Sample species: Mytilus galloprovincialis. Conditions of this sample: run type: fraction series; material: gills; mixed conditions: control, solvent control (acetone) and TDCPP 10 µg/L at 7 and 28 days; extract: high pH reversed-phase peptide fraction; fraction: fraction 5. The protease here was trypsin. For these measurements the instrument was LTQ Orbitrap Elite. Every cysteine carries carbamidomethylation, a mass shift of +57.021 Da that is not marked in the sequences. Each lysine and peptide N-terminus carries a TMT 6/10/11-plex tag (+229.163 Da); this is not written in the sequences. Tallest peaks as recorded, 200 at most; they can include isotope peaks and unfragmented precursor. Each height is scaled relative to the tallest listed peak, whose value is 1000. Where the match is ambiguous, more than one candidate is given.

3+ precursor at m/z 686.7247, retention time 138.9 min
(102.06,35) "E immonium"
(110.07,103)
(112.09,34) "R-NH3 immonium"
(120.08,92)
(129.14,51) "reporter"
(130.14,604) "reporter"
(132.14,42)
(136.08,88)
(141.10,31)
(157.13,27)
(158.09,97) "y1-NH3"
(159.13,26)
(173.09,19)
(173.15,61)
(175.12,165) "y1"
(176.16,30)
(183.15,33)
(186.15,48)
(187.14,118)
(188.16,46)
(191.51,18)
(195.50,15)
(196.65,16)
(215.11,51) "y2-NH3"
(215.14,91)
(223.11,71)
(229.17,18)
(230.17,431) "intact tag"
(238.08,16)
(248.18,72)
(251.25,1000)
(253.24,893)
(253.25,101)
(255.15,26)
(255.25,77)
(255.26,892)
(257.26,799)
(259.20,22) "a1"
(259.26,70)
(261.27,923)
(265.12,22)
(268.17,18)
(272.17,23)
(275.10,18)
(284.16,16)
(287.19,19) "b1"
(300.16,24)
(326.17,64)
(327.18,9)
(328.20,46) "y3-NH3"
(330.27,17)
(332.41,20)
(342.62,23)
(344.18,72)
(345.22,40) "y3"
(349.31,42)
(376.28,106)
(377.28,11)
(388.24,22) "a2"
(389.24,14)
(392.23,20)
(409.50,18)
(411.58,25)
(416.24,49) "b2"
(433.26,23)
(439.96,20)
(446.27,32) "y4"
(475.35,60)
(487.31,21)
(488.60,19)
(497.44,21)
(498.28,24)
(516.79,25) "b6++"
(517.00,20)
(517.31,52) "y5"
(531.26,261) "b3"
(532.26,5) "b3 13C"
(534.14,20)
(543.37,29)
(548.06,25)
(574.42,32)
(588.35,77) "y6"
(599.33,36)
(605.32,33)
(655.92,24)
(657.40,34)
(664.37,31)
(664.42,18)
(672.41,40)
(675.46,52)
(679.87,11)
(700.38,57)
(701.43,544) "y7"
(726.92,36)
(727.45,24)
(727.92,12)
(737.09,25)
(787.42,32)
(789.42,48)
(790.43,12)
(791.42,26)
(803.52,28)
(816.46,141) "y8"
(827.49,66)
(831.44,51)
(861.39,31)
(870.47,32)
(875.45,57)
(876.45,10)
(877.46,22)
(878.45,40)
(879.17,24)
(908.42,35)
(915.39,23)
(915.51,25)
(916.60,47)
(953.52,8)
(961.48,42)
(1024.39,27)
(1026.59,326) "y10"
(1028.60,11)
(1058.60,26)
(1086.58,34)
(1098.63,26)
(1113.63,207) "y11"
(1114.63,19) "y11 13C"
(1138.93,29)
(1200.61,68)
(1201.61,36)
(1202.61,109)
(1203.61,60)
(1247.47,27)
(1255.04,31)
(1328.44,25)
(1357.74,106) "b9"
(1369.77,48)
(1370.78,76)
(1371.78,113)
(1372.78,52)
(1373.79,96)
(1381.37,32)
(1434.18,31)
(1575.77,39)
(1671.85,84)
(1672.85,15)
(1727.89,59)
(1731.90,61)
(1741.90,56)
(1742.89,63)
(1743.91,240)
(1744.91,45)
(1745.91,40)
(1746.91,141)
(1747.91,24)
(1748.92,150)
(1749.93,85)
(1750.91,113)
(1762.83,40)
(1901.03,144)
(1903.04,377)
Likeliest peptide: GEDGKSPLDLAATLGR (99%)
Elemental formula: C83[13C]8H154N22[15N]2O29
Monoisotopic mass: 2057.1523 Da
Matched intensity: 25%
Bonds covered: 12 of 15
From protein: Ankyrin repeat domain-containing protein 45 (MGAL_10B010104, A0A8B6HE85)
Residues: 82-97
Organism: Mytilus galloprovincialis
Observed mass: 2057.152 Da
Order not shown by the fragments: G4-K5, P7-L8, L14-G15